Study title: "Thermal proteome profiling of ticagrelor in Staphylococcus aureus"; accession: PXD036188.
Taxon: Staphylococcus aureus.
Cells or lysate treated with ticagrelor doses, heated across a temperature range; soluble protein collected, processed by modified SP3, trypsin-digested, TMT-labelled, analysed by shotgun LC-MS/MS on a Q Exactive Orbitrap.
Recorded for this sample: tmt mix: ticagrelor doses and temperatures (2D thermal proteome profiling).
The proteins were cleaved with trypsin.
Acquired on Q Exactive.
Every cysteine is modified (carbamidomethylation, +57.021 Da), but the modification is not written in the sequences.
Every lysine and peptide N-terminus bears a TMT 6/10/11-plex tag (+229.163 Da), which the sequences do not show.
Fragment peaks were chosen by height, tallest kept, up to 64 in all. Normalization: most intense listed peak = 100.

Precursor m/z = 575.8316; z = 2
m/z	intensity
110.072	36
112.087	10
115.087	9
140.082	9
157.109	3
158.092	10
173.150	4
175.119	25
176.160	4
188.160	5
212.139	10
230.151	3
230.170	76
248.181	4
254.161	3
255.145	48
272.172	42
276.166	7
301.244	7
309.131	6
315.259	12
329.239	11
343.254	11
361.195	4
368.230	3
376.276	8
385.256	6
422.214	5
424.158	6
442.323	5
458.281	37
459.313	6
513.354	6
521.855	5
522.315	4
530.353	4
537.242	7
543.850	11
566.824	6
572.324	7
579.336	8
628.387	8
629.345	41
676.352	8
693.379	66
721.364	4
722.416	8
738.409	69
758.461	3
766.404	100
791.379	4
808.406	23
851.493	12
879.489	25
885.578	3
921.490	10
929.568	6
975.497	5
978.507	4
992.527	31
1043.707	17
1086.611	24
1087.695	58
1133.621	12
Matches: {"IDNGHIPR": "almost certain, 99%"}
Modified residues: only the fixed ones | Mass error: +2.5 ppm | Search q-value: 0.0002 | Precursor neutral mass: 1149.649 Da
Assigned peaks:
175.119  y(1)
272.172  y(2)
385.256  y(3)
522.315  y(4)
579.336  y(5)
693.379  y(6)
808.406  y(7)
343.254  b(1)
458.281  b(2)
572.324  b(3)
629.345  b(4)
766.404  b(5)
879.489  b(6)
157.109  y(1)-H2O
158.092  y(1)-NH3
254.161  y(2)-H2O
255.145  y(2)-NH3
368.230  y(3)-NH3
676.352  y(6)-NH3
791.379  y(7)-NH3
315.259  a(1)
738.409  a(5)
851.493  a(6)
566.824  precursor-H2O++
309.131  internal-NGH
422.214  internal-NGHI
424.158  internal-DNGH
110.072  H immonium
112.087  R-NH3 immonium
230.170  whole tag